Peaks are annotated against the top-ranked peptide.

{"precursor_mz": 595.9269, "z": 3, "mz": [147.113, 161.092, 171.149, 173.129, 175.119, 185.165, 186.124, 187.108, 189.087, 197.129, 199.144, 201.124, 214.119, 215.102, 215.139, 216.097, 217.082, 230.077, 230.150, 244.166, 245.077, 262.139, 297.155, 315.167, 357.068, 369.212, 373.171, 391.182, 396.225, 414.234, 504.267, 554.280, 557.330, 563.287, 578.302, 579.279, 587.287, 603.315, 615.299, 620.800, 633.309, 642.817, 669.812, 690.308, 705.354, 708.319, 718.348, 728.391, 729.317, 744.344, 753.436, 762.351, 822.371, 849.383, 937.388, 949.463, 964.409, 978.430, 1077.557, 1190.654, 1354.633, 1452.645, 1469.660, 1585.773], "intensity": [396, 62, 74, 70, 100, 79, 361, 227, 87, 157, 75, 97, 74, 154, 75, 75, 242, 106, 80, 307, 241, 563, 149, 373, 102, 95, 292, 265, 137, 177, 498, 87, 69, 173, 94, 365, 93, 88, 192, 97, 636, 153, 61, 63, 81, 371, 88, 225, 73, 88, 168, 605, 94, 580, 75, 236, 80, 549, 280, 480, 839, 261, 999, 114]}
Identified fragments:
y1 +K	147.113
y2 +D	262.139
y3 +E	391.182
y4 +L	504.267
y5 +E	633.309
y6 +E	762.351
y7 +S	849.383
y8 +D	964.409
b2 +KT	230.150
b5 +SFD	579.279
b6 +E	708.319
b8 +ND	937.388
y3-H2O	373.171
y5-H2O	615.299
y6-H2O	744.344
b6-H2O	690.308
Shortlist:
- KTSFDENDSEELEDK - 99%
Monoisotopic mass: 1784.7588 Da
Precursor mass error: +0.0 ppm

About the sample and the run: Biological source: Mus musculus. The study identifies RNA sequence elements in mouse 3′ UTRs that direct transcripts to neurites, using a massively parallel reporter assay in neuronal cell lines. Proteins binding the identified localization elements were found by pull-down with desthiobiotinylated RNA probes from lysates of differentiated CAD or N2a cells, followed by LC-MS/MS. Sample details: material: RNA pull-down eluate from differentiated neuronal cell lysate; extract: desthiobiotinylated RNA affinity purification. Enzymatic digestion was performed using trypsin. The experiment used Q Exactive HF as its mass spectrometer. Note that fragments of known charge are reported as if singly charged.